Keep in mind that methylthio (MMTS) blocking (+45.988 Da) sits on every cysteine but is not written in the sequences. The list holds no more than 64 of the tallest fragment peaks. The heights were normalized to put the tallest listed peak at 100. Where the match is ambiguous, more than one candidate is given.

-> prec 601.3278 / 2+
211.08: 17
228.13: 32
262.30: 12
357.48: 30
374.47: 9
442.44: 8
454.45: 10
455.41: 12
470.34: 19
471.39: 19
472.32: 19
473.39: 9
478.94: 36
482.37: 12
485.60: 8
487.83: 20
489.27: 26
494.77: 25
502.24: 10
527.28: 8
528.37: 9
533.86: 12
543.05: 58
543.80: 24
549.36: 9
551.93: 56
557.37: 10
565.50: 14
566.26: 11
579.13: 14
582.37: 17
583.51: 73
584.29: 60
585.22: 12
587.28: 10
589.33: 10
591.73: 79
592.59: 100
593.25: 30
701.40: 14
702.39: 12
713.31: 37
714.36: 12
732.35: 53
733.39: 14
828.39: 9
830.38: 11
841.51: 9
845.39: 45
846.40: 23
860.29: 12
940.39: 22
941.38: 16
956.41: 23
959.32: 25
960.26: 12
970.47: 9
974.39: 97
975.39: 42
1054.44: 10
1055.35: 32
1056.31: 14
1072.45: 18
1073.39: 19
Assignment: VQEIKDQVDK
Posterior probability: 0.99
Mass error: +5.0 ppm
Protein's organism: Bemisia tabaci
Order not shown by the fragments: K5-D6
Ions assigned:
b2-NH3 211.08
b2 228.13
y2 262.30
b4 470.34
y8 2+ 487.83
y4 489.27
y9 2+ 551.93
precursor-H2O 2+ 592.59
precursor-NH3 2+ 593.25
b6 713.31
b6 isotope 714.36
y6 732.35
y6 isotope 733.39
y7-NH3 828.39
b7 841.51
y7 845.39
y7 isotope 846.40
b8 940.39
b8 isotope 941.38
y8-H2O 956.41
y8 974.39
y8 isotope 975.39
b9 1055.35
b9 isotope 1056.31

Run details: Taxonomy: Bemisia tabaci. Sample details: material: whole adult insects; medium: cotton seedlings. Digestion: trypsin. MS/MS acquired on LTQ Orbitrap Velos. Fragments were measured at unit resolution, so match them within 0.5 m/z.